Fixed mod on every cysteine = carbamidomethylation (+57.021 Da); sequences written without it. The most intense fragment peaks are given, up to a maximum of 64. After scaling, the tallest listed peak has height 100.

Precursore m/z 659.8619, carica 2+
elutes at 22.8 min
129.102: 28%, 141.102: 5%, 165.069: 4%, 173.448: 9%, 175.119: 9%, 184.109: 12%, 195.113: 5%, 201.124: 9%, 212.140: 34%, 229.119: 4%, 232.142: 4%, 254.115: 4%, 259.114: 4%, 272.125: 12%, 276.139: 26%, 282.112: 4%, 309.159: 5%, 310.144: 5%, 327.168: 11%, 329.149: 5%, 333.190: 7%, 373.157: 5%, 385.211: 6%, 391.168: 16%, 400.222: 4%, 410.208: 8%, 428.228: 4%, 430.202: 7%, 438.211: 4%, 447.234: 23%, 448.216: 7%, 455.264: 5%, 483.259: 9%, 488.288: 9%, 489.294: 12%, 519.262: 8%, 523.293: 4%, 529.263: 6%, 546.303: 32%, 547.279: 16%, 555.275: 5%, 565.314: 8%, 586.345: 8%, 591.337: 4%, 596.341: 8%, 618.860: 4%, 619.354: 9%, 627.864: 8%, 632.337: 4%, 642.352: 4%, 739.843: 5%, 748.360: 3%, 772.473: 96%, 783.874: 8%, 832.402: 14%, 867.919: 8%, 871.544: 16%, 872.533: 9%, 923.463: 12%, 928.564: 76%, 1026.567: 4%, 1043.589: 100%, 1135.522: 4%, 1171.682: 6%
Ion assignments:
175.119: y1
232.142: y2
333.190: y3
447.234: y4
546.303: y5
772.473: y7
871.544: y8
928.564: y9
1043.589: y10
1171.682: y11
586.345: y11^2
276.139: b2
391.168: b3
430.202: y4-17
1026.567: y10-17
212.140: b2-64
259.114: b2-17
327.168: b3-64
373.157: b3-18
483.259: b5-64
596.341: b6-64
627.864: parent-64^2
272.125: internal DGV
385.211: internal DGVI
400.222: internal KDGV
Possible peptides: {"M[Oxidation]KDGVILVNTGR": "confident"}
Mods: oxidation on M1; Formula: C55H99N17O18S; Theoretical neutral mass: 1317.7075 Da; Mass error: +1.3 ppm; Share of listed intensity explained: 65%; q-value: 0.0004; Order not shown by the fragments: none

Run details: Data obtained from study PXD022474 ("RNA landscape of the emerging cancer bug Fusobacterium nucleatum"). Sample organism: Fusobacterium nucleatum subsp. nucleatum ATCC 23726. Experimental condition: strain: ATCC 23726. Proteins were cut into peptides with trypsin. Fragmentation: HCD; instrument: Orbitrap Fusion.